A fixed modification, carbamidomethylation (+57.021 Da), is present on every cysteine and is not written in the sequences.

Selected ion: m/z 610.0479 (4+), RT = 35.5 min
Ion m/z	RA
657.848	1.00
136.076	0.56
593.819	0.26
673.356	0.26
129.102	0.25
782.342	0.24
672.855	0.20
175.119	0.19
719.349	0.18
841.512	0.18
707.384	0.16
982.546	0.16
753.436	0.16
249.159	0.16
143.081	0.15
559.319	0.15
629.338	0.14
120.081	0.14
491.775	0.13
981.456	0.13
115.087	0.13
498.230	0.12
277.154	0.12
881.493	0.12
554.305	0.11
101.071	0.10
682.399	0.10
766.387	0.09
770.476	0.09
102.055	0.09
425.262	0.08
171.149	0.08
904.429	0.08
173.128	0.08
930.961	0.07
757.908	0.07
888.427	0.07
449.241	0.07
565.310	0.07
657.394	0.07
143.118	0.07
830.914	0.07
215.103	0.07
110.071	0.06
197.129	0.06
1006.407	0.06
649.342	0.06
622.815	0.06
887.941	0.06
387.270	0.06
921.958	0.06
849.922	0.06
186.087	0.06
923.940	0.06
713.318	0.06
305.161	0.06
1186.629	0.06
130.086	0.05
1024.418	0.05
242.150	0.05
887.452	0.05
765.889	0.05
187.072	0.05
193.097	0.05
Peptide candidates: {"AAVN[Deamidated]GYSGSDTVGAGFTQAKEHIR": "fairly high, 95%"}
Modified residues: deamidation on N4; Intensity explained: 57%; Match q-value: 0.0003; Protein's organism: Homo sapiens; Precursor neutral mass: 2436.162 Da; Residues whose order the peaks leave open: N4-Y6, G8-D10, H22-I23
Explained peaks: Imm-Q (101.07) | Imm-E (102.06) | Imm-H (110.07) | a2 (115.09) | Imm-F (120.08) | Imm-Y (136.08) | b2 (143.08) | y1 (175.12) | int GAG (186.09) | int VN[Deamidated] (215.10) | b3 (242.15) | y3 (425.26) | y8^2+ (491.78) | y4 (554.31) | y9^2+ (565.31) | y10^2+ (593.82) | y11^2+ (629.34) | y12-NH3^2+ (649.34) | y12^2+ (657.85) | y5 (682.40) | y13^2+ (707.38) | y6 (753.44) | y14^2+ (757.91) | y7 (881.49) | y17^2+ (887.45) | y18-H2O^2+ (921.96) | y18^2+ (930.96) | y8 (982.55) | b11-H2O (1006.41) | b11 (1024.42) | y10 (1186.63)

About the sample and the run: Sample from Homo sapiens. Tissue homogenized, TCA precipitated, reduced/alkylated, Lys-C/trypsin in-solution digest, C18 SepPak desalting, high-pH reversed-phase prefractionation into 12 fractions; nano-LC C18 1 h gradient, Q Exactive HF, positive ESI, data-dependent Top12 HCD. Recorded for this sample: material: right atrium biopsy; clinical group: mitral valve regurgitation; fraction: 11. The peptides come from proteins digested with trypsin. Fragmentation used: HCD.